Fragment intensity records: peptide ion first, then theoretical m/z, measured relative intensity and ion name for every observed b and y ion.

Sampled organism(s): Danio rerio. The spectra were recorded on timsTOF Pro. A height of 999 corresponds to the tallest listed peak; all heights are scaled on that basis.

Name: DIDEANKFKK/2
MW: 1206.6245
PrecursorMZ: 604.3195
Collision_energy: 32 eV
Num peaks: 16
229.118 666 b2
275.208 382 y2
344.145 666 b3
422.276 617 y3
473.188 370 b4
544.225 321 b5
550.371 382 y4
658.268 407 b6
664.414 604 y5
735.451 679 y6
786.363 247 b7
864.494 370 y7
933.431 247 b8
979.521 999 y8
1061.526 222 b9
1092.605 617 y9

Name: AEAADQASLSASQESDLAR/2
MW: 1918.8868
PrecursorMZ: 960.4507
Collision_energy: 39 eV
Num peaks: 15
201.087 637 b2
272.124 723 b3
343.161 999 b4
458.188 982 b5
474.267 775 y4
561.299 930 y5
586.247 568 b6
657.284 431 b7
690.342 155 y6
744.316 362 b8
818.400 362 y7
857.400 413 b9
905.432 172 y8
1063.501 482 y10
1176.585 792 y11

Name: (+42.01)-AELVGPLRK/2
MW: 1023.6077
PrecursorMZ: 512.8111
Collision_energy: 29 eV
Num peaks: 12
243.098 76 b2
303.214 40 y2
356.182 166 b3
416.298 108 y3
455.250 60 b4
512.271 26 b5
513.351 129 y4
570.372 999 y5
609.324 43 b6
669.441 528 y6
782.525 108 y7
911.567 28 y8

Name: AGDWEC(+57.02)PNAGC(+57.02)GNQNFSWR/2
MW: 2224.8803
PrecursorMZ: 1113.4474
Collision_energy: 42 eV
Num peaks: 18
361.198 999 y2
430.172 761 b4
448.230 238 y3
559.215 500 b5
595.299 476 y4
709.342 928 y5
719.245 904 b6
816.298 309 b7
837.400 476 y6
930.341 285 b8
951.443 619 y7
1001.378 738 b9
1008.465 571 y8
1058.400 595 b10
1225.517 380 y10
1389.495 571 b13
1507.650 452 y13
1631.596 523 b15

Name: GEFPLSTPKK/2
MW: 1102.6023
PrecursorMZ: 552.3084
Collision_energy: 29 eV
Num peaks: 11
275.208 175 y2
334.140 293 b3
372.261 397 y3
431.193 335 b4
473.308 263 y4
544.277 247 b5
560.340 324 y5
631.309 190 b6
673.424 216 y6
770.477 999 y7
917.545 180 y8

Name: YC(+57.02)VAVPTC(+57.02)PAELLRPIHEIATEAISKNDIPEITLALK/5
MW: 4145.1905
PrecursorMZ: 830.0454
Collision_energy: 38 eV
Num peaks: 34
260.197 124 y2
324.101 999 b2
331.234 48 y3
423.170 614 b3
442.776 272 y8^2+
444.318 88 y4
494.207 504 b4
545.366 43 y5
593.275 257 b5
658.450 37 y6
677.901 123 y12^2+
690.328 56 b6
721.417 101 y13^2+
777.959 116 y14^2+
787.492 121 y7
791.376 23 b7
813.477 33 y15^2+
864.434 83 b15^2+
877.999 186 y16^2+
884.545 533 y8
920.976 110 b16^2+
928.522 105 y17^2+
951.406 60 b8
964.041 88 y18^2+
997.629 81 y9
1020.583 41 y19^2+
1085.104 103 y20^2+
1112.656 86 y10
1146.087 32 b20^2+
1153.634 75 y21^2+
1226.699 93 y11
1336.753 75 y24^2+
1354.794 60 y12
1441.826 70 y13

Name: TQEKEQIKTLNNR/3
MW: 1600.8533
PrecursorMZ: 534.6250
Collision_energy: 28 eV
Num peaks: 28
230.114 217 b2
289.162 155 y2
309.172 174 y5^2+
359.156 146 b3
372.680 149 b6^2+
373.219 301 y6^2+
403.205 549 y3
429.222 158 b7^2+
429.761 239 y7^2+
487.251 199 b4
493.269 124 b8^2+
493.791 140 y8^2+
516.289 481 y4
543.793 121 b9^2+
558.312 375 y9^2+
600.335 211 b10^2+
616.294 236 b5
617.337 999 y5
622.359 236 y10^2+
686.881 593 y11^2+
744.352 279 b6
745.432 500 y6
750.910 189 y12^2+
857.436 56 b7
858.516 140 y7
985.531 68 b8
986.574 130 y8
1115.617 31 y9

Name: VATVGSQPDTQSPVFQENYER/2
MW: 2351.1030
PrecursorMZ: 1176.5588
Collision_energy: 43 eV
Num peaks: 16
272.160 515 b3
304.162 999 y2
371.229 711 b4
428.250 288 b5
467.225 333 y3
515.282 636 b6
581.268 379 y4
643.341 741 b7
710.310 136 y5
838.369 666 y6
855.421 379 b9
985.437 348 y7
1084.527 348 b11
1171.559 575 b12
1181.559 136 y9
1268.612 318 b13

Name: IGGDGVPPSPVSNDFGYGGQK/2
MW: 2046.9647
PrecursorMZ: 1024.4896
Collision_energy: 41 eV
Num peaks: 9
228.134 480 b3
343.161 557 b4
400.183 173 b5
499.251 519 b6
552.278 211 y5
596.304 999 b7
609.299 423 y6
756.367 173 y7
1268.591 173 y12

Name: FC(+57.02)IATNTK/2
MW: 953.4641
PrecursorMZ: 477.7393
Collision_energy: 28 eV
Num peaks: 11
248.160 73 y2
308.106 327 b2
362.203 175 y3
421.190 95 b3
463.251 536 y4
492.228 39 b4
534.288 802 y5
647.372 999 y6
707.318 59 b6
807.403 413 y7
808.366 13 b7